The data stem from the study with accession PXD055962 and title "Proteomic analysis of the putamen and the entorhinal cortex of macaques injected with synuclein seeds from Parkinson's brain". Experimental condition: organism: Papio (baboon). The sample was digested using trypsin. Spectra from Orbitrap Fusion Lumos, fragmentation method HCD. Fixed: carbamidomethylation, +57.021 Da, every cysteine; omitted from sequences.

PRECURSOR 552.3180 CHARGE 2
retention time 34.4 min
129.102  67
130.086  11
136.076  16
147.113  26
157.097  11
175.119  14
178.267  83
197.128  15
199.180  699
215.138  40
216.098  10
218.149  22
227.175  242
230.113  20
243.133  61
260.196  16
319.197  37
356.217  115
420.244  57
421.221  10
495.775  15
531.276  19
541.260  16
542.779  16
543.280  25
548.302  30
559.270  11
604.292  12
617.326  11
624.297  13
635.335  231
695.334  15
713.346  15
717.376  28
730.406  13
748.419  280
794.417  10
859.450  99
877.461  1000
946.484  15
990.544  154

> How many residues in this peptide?
10 residues in total.

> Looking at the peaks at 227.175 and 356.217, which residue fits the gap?
Gap of 129.042 observed, consistent with residue mass 129.043 for glutamate (E).

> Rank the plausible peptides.
IIELSQTTAK, firm

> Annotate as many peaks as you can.
y_1 at 147.113, y_2 at 218.149, y_3 at 319.197, y_4 at 420.244, y_5 at 548.302, y_6 at 635.335, y_7 at 748.419, y_8 at 877.461, y_9 at 990.544, y_9++ at 495.775, b_2 at 227.175, b_3 at 356.217, y_1-H2O at 129.102, y_1-NH3 at 130.086, y_5-NH3 at 531.276, y_6-H2O at 617.326, y_7-H2O at 730.406, y_8-H2O at 859.450, a_2 at 199.180, internal-IE-CO at 215.138, internal-SQ at 216.098, internal-QT at 230.113, internal-IE at 243.133

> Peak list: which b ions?
b2 and b3.